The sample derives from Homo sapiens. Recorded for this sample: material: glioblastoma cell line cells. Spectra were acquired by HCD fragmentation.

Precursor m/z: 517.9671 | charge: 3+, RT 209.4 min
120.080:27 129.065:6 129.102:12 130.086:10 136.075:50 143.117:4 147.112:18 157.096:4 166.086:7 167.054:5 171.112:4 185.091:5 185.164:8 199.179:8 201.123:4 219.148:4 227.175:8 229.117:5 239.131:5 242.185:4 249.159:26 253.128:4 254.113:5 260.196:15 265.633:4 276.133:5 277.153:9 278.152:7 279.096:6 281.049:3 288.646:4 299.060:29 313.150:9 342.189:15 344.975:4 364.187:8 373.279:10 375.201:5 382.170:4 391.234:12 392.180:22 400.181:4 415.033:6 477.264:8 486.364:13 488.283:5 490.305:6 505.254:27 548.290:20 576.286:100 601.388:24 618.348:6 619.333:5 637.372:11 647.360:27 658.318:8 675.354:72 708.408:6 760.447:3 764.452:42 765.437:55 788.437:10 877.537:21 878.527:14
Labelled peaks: 147.11 -> y1 +K, 260.20 -> y2 +L, 373.28 -> y3 +I, 486.36 -> y4 +I, 601.39 -> y5 +D, 764.45 -> y6 +Y, 877.54 -> y7 +L, 342.19 -> b3 +RNA, 505.25 -> b4 +Y, 253.13 -> b4++, 576.29 -> b5 +A, 288.65 -> b5++, 675.35 -> b6 +V, 788.44 -> b7 +L, 129.10 -> y1-H2O, 130.09 -> y1-NH3, 242.19 -> y2-H2O, 548.29 -> a5, 647.36 -> a6, 760.45 -> a7, 143.12 -> int AV-CO, 171.11 -> int AV, 199.18 -> int II-CO, 201.12 -> int DI-CO, 227.18 -> int II, 229.12 -> int DI, 249.16 -> int LY-CO, 277.15 -> int LY, 279.10 -> int YD, 392.18 -> int LYD, 136.08 -> imm Y
Matches:
* RNAYAVLYDIILK (confident, 99%)
Modifications: none
Residues the ladder does not order: R1-A3